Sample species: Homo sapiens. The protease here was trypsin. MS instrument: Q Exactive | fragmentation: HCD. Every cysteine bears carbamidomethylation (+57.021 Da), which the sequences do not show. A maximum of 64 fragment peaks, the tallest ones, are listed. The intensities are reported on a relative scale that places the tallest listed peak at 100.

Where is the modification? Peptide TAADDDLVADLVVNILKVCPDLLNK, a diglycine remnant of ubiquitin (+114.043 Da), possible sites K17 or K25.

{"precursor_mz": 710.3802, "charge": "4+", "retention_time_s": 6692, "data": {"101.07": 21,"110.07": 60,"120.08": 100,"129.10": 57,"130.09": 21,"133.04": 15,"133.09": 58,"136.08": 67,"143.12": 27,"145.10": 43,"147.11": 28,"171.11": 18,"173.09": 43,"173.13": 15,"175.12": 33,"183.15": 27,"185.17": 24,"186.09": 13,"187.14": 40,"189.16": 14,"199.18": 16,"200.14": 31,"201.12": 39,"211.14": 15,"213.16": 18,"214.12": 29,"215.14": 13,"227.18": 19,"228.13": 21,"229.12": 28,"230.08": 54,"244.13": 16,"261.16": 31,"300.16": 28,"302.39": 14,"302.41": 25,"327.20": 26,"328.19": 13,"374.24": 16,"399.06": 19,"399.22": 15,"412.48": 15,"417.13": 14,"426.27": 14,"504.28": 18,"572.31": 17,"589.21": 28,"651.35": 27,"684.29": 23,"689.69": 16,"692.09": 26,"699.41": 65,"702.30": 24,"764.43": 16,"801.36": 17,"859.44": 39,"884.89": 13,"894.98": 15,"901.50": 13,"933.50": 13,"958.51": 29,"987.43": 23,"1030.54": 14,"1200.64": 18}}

It sits on K17: TAADDDLVADLVVNILK(+114.04)VCPDLLNK. Ion(s) y6 at 699.41, y7 at 859.44 and y8 at 958.51: match for K17, no match for K25.

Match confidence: 0.99
Ions assigned: 129.10 [y1-H2O] | 130.09 [y1-NH3] | 133.04 [Imm-C(cam)] | 145.10 [a2] | 147.11 [y1] | 173.09 [b2] | 244.13 [b3] | 261.16 [y2] | 300.16 [int ADL] | 327.20 [int VNI] | 328.19 [int DLV] | 374.24 [y3] | 399.22 [int DLVA] | 417.13 [int ADDD] | 426.27 [int LVVN] | 589.21 [b6] | 684.29 [b7-H2O] | 699.41 [y6] | 702.30 [b7] | 801.36 [b8] | 859.44 [y7] | 958.51 [y8] | 987.43 [b10] | 1200.64 [y9]